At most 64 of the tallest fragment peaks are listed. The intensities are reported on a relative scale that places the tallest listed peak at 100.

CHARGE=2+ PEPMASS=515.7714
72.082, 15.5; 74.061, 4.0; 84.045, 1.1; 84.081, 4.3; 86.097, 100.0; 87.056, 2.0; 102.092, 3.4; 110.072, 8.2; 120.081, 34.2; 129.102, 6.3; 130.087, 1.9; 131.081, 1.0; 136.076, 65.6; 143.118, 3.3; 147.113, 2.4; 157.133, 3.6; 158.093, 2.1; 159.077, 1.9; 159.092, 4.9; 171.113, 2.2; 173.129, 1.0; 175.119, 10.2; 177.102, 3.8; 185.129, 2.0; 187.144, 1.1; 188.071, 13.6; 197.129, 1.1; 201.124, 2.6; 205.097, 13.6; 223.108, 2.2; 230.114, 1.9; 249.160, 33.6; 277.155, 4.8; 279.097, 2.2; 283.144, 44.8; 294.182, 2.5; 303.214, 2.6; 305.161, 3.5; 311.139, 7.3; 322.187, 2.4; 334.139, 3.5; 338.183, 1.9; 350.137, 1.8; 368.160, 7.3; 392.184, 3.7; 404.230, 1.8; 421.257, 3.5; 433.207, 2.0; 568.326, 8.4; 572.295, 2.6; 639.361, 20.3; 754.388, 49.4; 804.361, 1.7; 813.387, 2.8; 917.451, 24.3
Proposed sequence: IYDAFVFR
Probability correct: 99%
Mods: none; Chemical formula: C51H71N11O12; Monoisotopic mass: 1029.5284 Da; Cleavages seen: 7 of 7; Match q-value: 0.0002; Neutral mass: 1029.528 Da; Residues the ladder does not order: none
Identified fragments: 175.119: y1 +R | 322.187: y2 +F | 421.257: y3 +V | 568.326: y4 +F | 639.361: y5 +A | 754.388: y6 +D | 917.451: y7 +Y | 277.155: b2 +IY | 392.184: b3 +D | 158.093: y1-17 | 305.161: y2-17 | 404.230: y3-17 | 249.160: a2 | 279.097: internal YD | 334.139: internal DAF | 350.137: internal YDA | 433.207: internal DAFV | 72.082: imm(V) | 86.097: imm(L/I) | 120.081: imm(F) | 136.076: imm(Y)

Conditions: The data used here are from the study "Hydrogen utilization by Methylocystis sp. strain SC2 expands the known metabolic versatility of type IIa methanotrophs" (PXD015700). The sample comes from Methylocystis hydrogenophila. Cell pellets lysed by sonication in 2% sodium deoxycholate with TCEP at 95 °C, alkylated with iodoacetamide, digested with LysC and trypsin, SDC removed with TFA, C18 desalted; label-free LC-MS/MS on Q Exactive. Sample details: strain: SC2; material: cells. Digestion protease: trypsin. Acquired on Q Exactive.